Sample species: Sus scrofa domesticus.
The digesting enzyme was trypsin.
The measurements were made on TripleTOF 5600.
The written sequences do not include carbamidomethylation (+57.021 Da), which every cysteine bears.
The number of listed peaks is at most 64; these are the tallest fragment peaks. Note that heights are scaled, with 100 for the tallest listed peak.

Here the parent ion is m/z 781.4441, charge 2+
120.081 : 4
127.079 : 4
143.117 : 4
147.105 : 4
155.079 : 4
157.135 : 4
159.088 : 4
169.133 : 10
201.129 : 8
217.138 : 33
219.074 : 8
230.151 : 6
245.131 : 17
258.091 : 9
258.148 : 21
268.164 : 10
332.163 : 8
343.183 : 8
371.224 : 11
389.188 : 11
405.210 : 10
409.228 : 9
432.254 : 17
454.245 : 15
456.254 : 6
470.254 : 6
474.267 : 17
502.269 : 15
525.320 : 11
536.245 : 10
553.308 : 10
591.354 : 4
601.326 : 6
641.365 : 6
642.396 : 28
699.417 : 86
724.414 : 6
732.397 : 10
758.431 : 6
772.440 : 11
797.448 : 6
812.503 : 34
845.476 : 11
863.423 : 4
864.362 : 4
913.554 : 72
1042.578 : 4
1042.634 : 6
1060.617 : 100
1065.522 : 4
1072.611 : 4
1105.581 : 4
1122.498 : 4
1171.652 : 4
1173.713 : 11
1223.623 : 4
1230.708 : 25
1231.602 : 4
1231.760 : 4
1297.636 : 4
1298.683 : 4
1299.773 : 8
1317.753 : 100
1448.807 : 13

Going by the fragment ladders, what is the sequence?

Taking the precursor at m/z 781.4441 with its charge of 2+, we get a neutral mass of 1560.874 Da.

y series read C-terminus first; origin at water plus a proton (19.018):
y(n) 432.254: +413.236 = a stretch of undetermined residues
y(n) 642.396: +210.142 = a mass that would fit L/I + P
y(n) 699.417: +57.021 = G
y(n) 812.503: +113.086 = L/I
y(n) 913.554: +101.051 = T
y(n) 1060.617: +147.063 = F
y(n) 1173.713: +113.096 = L/I
y(n) 1317.753: +144.040 = a mass that would fit G + S
y(n) 1448.807: +131.054 = M
Final y -> MH+: 113.07 = L/I

Reading from the N-terminal end, the b series starts at a proton (1.007):
b2 245.131: +244.124 = a mass that would fit F + P, or L/I + M
b3 332.163: +87.032 = S
b4 389.188: +57.025 = G
b5 502.269: +113.081 = L/I

Combined: LMSGLFTLG{210.142}{413.236}. These steps give only the mass of each gap. I and L are not distinguished.

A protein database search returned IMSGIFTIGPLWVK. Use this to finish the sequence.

The gap of 210.142 is PL, calculated 210.137.
The gap of 413.236 is WVK, calculated 413.243.
Whole peptide: calculated 1560.874 Da, measured 1560.874.

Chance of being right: 0.99
Assigned peaks: imm F at 120.081; a2 at 217.138; b2 at 245.131; internal IGP at 268.164; b3 at 332.163; b4 at 389.188; internal SGIF at 405.210; y3 at 432.254; internal GPLW at 454.245; b5 at 502.269; y5 at 642.396; y6 at 699.417; precursor-H2O^2+ at 772.440; y7 at 812.503; y8 at 913.554; y9 at 1060.617; y10 at 1173.713; y11 at 1230.708; b12-H2O at 1298.683; y12 at 1317.753; y13 at 1448.807